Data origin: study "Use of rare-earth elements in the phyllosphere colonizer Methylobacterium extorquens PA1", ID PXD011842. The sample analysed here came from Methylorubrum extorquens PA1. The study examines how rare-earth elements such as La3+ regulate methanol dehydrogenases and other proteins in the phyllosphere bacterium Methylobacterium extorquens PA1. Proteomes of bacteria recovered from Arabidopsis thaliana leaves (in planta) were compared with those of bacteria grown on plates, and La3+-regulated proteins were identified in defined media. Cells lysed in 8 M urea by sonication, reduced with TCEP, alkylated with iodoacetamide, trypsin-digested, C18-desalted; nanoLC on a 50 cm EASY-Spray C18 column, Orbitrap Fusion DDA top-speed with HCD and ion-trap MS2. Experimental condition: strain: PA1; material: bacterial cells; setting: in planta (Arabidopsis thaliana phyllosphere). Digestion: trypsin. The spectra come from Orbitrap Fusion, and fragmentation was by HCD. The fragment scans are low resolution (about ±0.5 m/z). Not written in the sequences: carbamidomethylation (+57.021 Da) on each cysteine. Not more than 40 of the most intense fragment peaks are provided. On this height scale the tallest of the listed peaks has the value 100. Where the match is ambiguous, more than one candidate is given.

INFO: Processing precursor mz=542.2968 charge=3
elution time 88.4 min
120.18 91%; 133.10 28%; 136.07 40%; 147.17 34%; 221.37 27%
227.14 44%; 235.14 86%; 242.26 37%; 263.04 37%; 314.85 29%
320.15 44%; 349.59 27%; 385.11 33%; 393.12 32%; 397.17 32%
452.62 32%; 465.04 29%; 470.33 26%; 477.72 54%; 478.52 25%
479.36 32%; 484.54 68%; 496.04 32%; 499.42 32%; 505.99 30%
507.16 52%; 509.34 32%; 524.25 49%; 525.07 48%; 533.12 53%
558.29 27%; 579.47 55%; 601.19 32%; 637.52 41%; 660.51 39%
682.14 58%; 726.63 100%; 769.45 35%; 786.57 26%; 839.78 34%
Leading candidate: YVPQGPGSIFTFALK - 0.90
Modifications: none; Calculated monoisotopic mass: 1623.8661 Da; Mass error: +1.5 ppm; Explained intensity: 38%; Neutral mass: 1623.869 Da; Residues whose order the peaks leave open: Y1-V2, P3-S8, T11-L14
Ion assignments: 120.18 is imm(F), 136.07 is imm(Y), 147.17 is y1, 235.14 is a2, 242.26 is y2-H2O, 470.33 is b4-H2O, 524.25 is b10^2, 579.47 is y5, 682.14 is y13^2, 726.63 is y6, 786.57 is b8, 839.78 is y7